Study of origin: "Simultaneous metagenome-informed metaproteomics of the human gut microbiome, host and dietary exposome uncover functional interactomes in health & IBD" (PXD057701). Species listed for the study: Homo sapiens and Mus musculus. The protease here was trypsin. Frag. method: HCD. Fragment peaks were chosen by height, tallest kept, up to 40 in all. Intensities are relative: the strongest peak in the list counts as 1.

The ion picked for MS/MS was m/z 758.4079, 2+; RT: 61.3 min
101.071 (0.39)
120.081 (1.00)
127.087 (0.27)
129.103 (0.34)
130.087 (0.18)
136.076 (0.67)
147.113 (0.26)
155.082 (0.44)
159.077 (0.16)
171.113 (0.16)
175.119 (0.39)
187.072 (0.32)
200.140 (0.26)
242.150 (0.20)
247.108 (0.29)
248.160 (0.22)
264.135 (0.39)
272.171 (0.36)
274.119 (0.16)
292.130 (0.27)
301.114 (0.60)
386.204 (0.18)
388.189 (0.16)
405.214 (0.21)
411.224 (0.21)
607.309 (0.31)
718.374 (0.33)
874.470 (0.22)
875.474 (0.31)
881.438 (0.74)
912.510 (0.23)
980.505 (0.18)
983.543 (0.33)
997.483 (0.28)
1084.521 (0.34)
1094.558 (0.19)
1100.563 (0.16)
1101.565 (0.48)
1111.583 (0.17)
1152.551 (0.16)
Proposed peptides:
- QYLQASTSLLYTK | very strong, 99%
Mods: none; Error: +2.1 ppm; Bond coverage: 7 of 12; Protein's organism: Mus musculus; Observed mass: 1514.801 Da
Marked peaks:
101.071 (0.39) <a1>
120.081 (1.00) <?>
127.087 (0.27) <?>
129.103 (0.34) <y1-H2O>
130.087 (0.18) <y1-NH3>
136.076 (0.67) <imm. Y>
147.113 (0.26) <y1>
155.082 (0.44) <?>
159.077 (0.16) <?>
171.113 (0.16) <?>
175.119 (0.39) <?>
187.072 (0.32) <?>
200.140 (0.26) <?>
242.150 (0.20) <?>
247.108 (0.29) <?>
248.160 (0.22) <y2>
264.135 (0.39) <a2>
272.171 (0.36) <?>
274.119 (0.16) <b2-H2O>
292.130 (0.27) <b2>
301.114 (0.60) <?>
386.204 (0.18) <?>
388.189 (0.16) <b3-NH3>
405.214 (0.21) <b3>
411.224 (0.21) <y3>
607.309 (0.31) <?>
718.374 (0.33) <?>
874.470 (0.22) <?>
875.474 (0.31) <?>
881.438 (0.74) <?>
912.510 (0.23) <y8>
980.505 (0.18) <?>
983.543 (0.33) <y9>
997.483 (0.28) <?>
1084.521 (0.34) <?>
1094.558 (0.19) <?>
1100.563 (0.16) <?>
1101.565 (0.48) <?>
1111.583 (0.17) <?>
1152.551 (0.16) <?>